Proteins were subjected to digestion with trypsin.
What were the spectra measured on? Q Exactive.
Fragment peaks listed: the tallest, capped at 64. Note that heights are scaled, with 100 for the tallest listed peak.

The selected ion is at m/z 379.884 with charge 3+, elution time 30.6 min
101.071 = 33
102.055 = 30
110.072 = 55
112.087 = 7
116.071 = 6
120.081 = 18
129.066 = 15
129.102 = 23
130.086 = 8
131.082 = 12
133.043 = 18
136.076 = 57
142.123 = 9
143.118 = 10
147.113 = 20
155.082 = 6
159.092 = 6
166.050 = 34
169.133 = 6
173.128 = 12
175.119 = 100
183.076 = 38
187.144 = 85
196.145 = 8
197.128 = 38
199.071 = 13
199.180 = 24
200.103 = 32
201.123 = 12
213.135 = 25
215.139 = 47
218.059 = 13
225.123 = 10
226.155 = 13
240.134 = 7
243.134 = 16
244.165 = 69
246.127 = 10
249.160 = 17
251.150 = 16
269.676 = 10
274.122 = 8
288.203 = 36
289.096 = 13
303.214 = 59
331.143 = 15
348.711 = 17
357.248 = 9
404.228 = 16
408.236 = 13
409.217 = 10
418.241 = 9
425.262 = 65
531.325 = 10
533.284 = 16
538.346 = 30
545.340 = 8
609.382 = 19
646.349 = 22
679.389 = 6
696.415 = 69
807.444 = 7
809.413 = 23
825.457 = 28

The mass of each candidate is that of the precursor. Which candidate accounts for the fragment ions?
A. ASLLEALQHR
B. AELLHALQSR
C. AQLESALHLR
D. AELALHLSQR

C fits best. Per candidate, the matched b and y ions number 1 for A, 1 for B, 11 for C and 2 for D.

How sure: almost certain
Peak assignments: 175.119 -> y1 | 288.203 -> y2 | 425.262 -> y3 | 213.135 -> y3²⁺ | 538.346 -> y4 | 269.676 -> y4²⁺ | 609.382 -> y5 | 696.415 -> y6 | 348.711 -> y6²⁺ | 825.457 -> y7 | 200.103 -> b2 | 408.236 -> y3-NH3 | 679.389 -> y6-NH3 | 807.444 -> y7-H2O | 404.228 -> y7-H2O²⁺ | 183.076 -> b2-NH3 | 409.217 -> int(SALH) | 101.071 -> imm. Q | 102.055 -> imm. E | 110.072 -> imm. H | 112.087 -> imm. R-NH3